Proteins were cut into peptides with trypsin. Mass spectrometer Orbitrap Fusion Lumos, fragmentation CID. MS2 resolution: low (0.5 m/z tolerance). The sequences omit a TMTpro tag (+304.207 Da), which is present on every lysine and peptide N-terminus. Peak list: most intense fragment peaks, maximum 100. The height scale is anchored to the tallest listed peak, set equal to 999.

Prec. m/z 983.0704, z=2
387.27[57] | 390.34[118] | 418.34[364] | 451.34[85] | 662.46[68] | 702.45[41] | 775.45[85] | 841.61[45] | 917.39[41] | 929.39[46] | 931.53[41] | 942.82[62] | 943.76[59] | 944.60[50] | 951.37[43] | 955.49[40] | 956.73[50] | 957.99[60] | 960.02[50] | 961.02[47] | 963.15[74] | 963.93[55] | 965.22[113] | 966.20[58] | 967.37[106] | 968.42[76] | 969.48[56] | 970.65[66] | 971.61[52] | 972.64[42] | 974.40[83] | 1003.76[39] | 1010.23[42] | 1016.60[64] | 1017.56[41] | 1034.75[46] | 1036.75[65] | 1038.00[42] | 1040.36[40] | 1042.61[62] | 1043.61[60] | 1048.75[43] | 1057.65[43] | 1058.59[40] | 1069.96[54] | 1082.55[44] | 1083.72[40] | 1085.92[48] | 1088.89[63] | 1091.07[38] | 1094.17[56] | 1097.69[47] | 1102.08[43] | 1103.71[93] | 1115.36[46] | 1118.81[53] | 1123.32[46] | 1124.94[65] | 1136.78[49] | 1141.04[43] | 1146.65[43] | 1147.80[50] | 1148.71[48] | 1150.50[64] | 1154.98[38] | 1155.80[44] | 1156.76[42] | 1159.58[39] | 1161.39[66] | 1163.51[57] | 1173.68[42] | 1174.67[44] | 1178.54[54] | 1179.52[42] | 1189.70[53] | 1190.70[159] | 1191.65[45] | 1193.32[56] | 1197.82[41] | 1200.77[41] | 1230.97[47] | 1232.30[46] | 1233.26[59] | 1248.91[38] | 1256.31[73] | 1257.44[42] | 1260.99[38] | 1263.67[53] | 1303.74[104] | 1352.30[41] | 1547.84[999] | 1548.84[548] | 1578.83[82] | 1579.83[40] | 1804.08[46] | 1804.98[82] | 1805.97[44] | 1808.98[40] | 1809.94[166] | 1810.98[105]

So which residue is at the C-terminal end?
That is arginine (R).

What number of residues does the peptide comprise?
Its length is 15 residues.

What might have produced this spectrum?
{"LPFLSSSNLSLDVLR": 0.99}

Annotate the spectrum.
387.27: y3+; 390.34: a1+; 418.34: b1+; 662.46: b3+; 702.45: y6+; 775.45: b4+; 931.53: b6-H2O+; 974.40: p-H2O++; 1016.60: y9+; 1017.56: y9+ iso1; 1036.75: b7+; 1103.71: y10+; 1173.68: y11-NH3+; 1190.70: y11+; 1191.65: y11+ iso1; 1263.67: b9+; 1303.74: y12+; 1547.84: y14+; 1548.84: y14+ iso1; 1578.83: b12+; 1579.83: b12+ iso1

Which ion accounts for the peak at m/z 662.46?
mz=662.46; ion=b3+; description=the first 3 residues (LPF), charge 1+

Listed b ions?
b1, b3, b4, b7, b9 and b12.